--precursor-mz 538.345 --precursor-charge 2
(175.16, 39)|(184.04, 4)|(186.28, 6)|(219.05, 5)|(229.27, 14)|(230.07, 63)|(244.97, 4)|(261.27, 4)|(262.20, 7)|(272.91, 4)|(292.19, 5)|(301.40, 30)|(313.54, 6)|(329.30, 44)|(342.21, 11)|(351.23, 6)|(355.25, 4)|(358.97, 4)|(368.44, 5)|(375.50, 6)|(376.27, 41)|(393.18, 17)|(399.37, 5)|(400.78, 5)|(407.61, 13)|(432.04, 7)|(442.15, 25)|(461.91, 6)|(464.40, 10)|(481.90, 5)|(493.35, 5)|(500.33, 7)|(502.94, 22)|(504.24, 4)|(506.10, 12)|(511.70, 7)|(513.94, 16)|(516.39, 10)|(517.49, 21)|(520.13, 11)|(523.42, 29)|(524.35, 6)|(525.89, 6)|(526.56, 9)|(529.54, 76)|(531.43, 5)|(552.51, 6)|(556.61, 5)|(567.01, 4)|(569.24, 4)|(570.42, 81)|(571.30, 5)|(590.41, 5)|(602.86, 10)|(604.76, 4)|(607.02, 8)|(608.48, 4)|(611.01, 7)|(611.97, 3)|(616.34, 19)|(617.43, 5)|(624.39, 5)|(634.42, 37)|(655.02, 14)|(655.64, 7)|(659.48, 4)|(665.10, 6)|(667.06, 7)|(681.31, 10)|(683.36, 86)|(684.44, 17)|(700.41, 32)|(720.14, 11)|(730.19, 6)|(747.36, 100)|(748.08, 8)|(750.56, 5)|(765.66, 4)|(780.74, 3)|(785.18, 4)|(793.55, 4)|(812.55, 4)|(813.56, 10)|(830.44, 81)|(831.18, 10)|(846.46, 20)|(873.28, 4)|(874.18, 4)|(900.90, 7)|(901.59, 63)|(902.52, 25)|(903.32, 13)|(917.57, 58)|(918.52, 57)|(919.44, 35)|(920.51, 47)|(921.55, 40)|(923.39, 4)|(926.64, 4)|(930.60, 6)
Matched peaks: 175.16 [y(1)], 301.40 [a(1)], 329.30 [b(1)], 393.18 [y(3)], 529.54 [parent-H2O 2+], 570.42 [b(3)], 571.30 [b(3) iso1], 616.34 [y(5)-H2O], 634.42 [y(5)], 683.36 [b(4)], 684.44 [b(4) iso1], 747.36 [y(6)], 812.55 [b(5)-H2O], 813.56 [b(5)-NH3], 830.44 [b(5)], 901.59 [b(6)], 902.52 [b(6) iso1]
Peptide candidates: {"[TMT6plex]-VLQLFAR": 0.99}
Elemental formula: C48[13C]4H87N12[15N]O11
Calculated monoisotopic mass: 1074.6753 Da
Explained intensity: 44%
Bonds covered: 6 of 6
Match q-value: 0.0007
Taxon: Mus musculus
Neutral mass: 1074.675 Da
Stretches of unproven order: none

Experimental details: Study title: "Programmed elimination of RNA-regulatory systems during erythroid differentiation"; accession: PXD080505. The study covers Homo sapiens and Mus musculus. Enzymatic digestion was performed using trypsin. The peptide ions were fragmented by CID. Fragment tolerance: 0.5 m/z.